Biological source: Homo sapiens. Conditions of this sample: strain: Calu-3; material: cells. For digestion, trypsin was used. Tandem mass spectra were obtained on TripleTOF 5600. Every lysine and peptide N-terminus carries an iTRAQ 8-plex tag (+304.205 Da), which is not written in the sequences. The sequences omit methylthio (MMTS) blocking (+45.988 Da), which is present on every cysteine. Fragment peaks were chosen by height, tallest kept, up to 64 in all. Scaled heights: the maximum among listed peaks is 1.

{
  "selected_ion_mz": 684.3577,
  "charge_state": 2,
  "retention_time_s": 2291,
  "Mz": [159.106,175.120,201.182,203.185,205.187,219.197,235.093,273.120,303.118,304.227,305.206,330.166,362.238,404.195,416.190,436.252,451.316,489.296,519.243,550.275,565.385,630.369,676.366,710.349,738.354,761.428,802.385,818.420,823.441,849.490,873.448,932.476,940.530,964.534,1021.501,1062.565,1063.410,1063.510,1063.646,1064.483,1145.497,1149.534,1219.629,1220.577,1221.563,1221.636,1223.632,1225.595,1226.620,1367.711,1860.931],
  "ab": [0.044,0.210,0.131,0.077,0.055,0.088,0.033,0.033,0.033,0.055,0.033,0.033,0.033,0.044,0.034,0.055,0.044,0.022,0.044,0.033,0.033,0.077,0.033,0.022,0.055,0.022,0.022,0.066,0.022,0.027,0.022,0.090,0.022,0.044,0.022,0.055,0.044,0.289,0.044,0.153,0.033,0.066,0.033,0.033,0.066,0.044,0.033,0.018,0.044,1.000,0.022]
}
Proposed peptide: MNGMLLNDR (confidence 0.98)
Modified residues: only the fixed ones
Formula: C49[13C]7H98N17[15N]O17S2
Calculated mass: 1366.7004 Da
Mass error: +0.3 ppm
Matched intensity: 45%
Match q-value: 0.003
Stretches of unproven order: G3-M4, N7-D8
Labelled peaks: 1367.71 = precursor, 175.12 = y1, 932.48 = y8, 630.37 = y5, 818.42 = y7, 436.25 = b1, 738.35 = b4, 404.20 = y3, 964.53 = b6, 273.12 = y2-NH3